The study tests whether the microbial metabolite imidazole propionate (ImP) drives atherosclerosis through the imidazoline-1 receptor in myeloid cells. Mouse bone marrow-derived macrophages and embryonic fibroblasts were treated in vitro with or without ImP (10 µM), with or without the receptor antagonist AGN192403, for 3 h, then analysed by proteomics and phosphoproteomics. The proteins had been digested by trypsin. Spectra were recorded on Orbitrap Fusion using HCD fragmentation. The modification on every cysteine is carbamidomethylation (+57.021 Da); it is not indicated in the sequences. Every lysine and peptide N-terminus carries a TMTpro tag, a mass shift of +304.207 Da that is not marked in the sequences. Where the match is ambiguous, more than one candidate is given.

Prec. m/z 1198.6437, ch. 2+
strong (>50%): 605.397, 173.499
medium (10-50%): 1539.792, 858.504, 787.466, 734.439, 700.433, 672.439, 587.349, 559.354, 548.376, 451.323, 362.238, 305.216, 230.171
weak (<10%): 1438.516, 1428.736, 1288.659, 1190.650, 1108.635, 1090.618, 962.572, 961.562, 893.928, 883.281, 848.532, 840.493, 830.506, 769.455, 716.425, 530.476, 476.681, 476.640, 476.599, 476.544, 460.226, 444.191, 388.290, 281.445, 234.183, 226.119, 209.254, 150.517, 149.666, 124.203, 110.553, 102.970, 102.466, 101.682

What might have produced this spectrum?
GPQISAPSMDFNLEGPK 0.99

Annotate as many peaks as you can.
| m/z | ion |
|---|---|
| 451.323 | y1 |
| 548.376 | y2 |
| 605.397 | y3 |
| 734.439 | y4 |
| 961.562 | y6 |
| 1108.635 | y7 |
| 362.238 | b1 |
| 587.349 | b3 |
| 700.433 | b4 |
| 787.466 | b5 |
| 858.504 | b6 |
| 1288.659 | b10 |
| 716.425 | y4-H2O |
| 1090.618 | y7-H2O |
| 769.455 | b5-H2O |
| 840.493 | b6-H2O |
| 559.354 | a3 |
| 672.439 | a4 |
| 830.506 | a6 |
| 226.119 | internal PQ |
| 305.216 | tag ion |

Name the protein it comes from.
AHNAK nucleoprotein (Ahnak, E9Q616), residues 5224 to 5240.

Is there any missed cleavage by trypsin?
None.

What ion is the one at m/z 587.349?
The signal at m/z 587.349 corresponds to b3, namely the first 3 residues (GPQ), charge 1+.

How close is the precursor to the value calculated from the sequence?
Theory gives m/z 1198.6424; the error is then +1.1 ppm.